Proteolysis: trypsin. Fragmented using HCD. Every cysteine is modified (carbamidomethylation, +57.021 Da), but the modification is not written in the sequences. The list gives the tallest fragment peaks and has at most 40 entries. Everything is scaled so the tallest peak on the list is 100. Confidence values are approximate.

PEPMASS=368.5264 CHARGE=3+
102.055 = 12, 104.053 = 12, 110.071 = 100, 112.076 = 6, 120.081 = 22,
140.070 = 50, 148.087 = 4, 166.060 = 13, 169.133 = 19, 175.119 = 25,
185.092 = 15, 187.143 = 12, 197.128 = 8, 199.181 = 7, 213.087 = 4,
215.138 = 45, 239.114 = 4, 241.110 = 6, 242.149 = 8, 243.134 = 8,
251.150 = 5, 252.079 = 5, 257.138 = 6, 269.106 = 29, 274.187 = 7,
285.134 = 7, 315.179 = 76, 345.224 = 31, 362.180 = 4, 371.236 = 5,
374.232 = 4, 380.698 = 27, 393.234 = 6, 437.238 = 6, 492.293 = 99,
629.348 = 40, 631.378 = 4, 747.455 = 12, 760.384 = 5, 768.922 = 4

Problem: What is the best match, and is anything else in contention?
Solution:
- ETLMHFAVR (prob. 99%)

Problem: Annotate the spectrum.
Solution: 102.055 a1; 104.053 imm. M; 110.071 imm. H; 120.081 imm. F; 175.119 y1; 187.143 internal TL-CO; 197.128 internal TL-H2O; 213.087 b2-H2O; 215.138 internal TL; 241.110 internal MH-CO; 257.138 internal HF-CO; 269.106 internal MH; 274.187 y2; 285.134 internal HF; 315.179 y5(2+); 345.224 y3; 380.698 y6(2+); 437.238 y7(2+); 492.293 y4; 629.348 y5; 760.384 y6

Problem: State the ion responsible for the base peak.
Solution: m/z: 110.071 | Ion: imm. H | Description: the immonium ion of histidine